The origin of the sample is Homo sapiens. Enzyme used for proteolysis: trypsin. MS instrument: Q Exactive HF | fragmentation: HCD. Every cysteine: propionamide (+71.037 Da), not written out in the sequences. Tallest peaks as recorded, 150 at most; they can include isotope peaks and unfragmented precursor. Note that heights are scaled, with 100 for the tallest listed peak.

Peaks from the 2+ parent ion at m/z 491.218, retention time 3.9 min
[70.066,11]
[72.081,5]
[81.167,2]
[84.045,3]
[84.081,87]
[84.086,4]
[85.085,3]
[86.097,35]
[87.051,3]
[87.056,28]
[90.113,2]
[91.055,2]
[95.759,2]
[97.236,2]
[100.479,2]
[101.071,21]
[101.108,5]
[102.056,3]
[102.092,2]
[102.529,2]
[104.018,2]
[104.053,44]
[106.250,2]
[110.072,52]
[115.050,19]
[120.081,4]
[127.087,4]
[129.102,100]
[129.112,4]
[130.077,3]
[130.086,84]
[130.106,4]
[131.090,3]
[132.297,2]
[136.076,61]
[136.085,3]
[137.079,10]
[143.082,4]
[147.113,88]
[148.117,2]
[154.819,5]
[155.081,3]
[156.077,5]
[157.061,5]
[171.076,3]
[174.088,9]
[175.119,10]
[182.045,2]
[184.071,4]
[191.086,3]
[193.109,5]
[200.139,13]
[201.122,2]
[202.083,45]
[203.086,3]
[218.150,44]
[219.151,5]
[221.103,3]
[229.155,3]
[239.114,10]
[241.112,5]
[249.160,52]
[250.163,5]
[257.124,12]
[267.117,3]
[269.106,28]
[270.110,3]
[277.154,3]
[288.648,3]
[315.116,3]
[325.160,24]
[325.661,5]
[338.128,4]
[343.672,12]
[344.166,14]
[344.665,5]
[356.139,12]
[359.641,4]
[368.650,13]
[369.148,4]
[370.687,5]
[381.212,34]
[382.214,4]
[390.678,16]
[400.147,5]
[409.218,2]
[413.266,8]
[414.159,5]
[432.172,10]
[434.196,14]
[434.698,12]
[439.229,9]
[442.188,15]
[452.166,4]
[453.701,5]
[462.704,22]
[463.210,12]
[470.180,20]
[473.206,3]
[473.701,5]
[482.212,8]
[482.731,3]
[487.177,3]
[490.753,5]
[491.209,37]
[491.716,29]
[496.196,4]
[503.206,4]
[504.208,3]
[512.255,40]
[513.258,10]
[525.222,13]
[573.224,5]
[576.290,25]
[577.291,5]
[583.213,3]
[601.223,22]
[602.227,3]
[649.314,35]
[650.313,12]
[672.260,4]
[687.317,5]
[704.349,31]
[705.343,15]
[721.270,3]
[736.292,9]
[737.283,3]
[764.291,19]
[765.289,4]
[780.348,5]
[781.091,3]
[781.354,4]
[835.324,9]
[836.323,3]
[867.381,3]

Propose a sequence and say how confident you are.
GGSMHMYAK
Match confidence: secure, 99%

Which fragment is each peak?
immonium K-17 (84.08); immonium K-17 isotope (85.09); a2 (87.06); immonium K (101.11); immonium M (104.05); immonium H (110.07); b2 (115.05); y1-18 (129.10); y1-17 (130.09); y1-17 isotope (131.09); immonium Y (136.08); immonium Y isotope (137.08); y1 (147.11); y1 isotope (148.12); a3 (174.09); b3-18 (184.07); y2-18 (200.14); y2-17 (201.12); b3 (202.08); b3 isotope (203.09); y2 (218.15); y2 isotope (219.15); internal MH-28 (241.11); internal MH (269.11); internal MH isotope (270.11); b4-18 (315.12); y5^2 (325.16); y5^2 isotope (325.66); internal SMH-18 (338.13); internal SMH (356.14); y3 (381.21); y3 isotope (382.21); y6^2 (390.68); internal MHM (400.15); internal HMY (432.17); y7^2 (434.20); y7^2 isotope (434.70); a5 (442.19); b5-18 (452.17); y8-18^2 (453.70); y8^2 (462.70); y8^2 isotope (463.21); b5 (470.18); prec-18^2 (482.21); internal SMHM (487.18); internal HMYA (503.21); internal HMYA isotope (504.21); y4 (512.26); y4 isotope (513.26); a6 (573.22); b6-18 (583.21); b6 (601.22); b6 isotope (602.23); y5 (649.31); y5 isotope (650.31); a7 (736.29); b7 (764.29); b7 isotope (765.29); y6 (780.35); y6 isotope (781.35); b8 (835.32); b8 isotope (836.32); y7 (867.38)

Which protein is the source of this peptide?
Pyruvate dehydrogenase E1 component subunit alpha, somatic form, mitochondrial (PDHA1, P08559), residues 150 to 158.

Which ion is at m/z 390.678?
The ion observed at m/z 390.678 is y6^2. It represents the last 6 residues (MHMYAK), charge 2+.

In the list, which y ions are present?
y1, y2, y3, y4, y5, y6, y7 and y8.

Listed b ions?
b2, b3, b5, b6, b7 and b8.